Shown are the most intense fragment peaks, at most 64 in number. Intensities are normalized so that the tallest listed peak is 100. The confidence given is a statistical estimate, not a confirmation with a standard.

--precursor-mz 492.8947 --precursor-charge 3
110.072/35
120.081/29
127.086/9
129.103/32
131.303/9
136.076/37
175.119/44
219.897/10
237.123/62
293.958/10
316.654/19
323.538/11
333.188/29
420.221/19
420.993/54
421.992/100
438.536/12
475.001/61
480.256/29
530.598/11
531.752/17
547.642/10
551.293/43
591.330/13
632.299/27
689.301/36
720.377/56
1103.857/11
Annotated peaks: y1 at 175.119; y5 at 551.293; y13++ at 689.301; imm(H) at 110.072; y3 at 333.188; y4 at 480.256; imm(F) at 120.081; y10++ at 531.752
Peptide call: VADEHSDTAAFSAR
Match confidence: highly likely, 90%
PTMs: none
Molecular formula: C61H93N19O24
Theoretical neutral mass: 1475.6641 Da
Precursor mass error: -1.2 ppm
Explained intensity: 31%
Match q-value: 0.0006
Observed mass: 1475.662 Da
Residues whose order the peaks leave open: A2-E4, H5-A9, S12-A13

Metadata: Derived from Pseudomonas aeruginosa BWHPSA046. The sample: strain: PAO1; material: total cell lysate; extract: streptavidin enrichment of desthiobiotin-clicked proteins. enzyme=trypsin. The peptides were measured on Q Exactive Plus. Fragment peaks have been charge-reduced to 1+ wherever their charge could be determined.